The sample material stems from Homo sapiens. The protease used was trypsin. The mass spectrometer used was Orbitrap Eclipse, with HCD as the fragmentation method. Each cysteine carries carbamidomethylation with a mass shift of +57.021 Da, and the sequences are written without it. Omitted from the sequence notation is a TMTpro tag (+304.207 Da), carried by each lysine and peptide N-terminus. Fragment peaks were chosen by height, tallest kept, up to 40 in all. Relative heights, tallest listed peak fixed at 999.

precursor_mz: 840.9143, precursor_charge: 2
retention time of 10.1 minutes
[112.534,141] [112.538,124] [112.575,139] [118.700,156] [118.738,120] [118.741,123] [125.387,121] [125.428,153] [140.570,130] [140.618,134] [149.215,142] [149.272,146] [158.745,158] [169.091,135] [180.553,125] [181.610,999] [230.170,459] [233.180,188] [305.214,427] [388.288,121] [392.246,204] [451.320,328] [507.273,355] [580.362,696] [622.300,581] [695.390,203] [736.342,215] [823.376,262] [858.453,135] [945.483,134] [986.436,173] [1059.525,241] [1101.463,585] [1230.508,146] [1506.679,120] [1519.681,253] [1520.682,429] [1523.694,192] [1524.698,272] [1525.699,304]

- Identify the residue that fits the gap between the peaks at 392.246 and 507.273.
  The residue mass of aspartate (D) is 115.027, which matches the gap of 115.027.

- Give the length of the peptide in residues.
  Number of residues: 9.

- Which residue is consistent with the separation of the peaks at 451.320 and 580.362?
  It works out to 129.042, which fits glutamate (E) (residue mass 129.043).

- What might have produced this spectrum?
  #1 SDDNSYDEK 99%

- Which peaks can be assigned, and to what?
  580.362 y2
1101.463 b7
622.300 b3
305.214 whole tag
507.273 b2
451.320 y1
823.376 b5
1059.525 y6
736.342 b4
392.246 b1
695.390 y3
986.436 b6
1230.508 b8
858.453 y4
945.483 y5

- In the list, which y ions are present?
  y1, y2, y3, y4, y5 and y6.

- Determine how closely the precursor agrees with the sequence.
  The calculated m/z equals 840.9141; accordingly, the error equals +0.3 ppm.

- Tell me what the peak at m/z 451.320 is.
  At m/z 451.320 the ion is y1, which denotes the last residue (K), charge 1+.

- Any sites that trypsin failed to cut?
  No site was missed.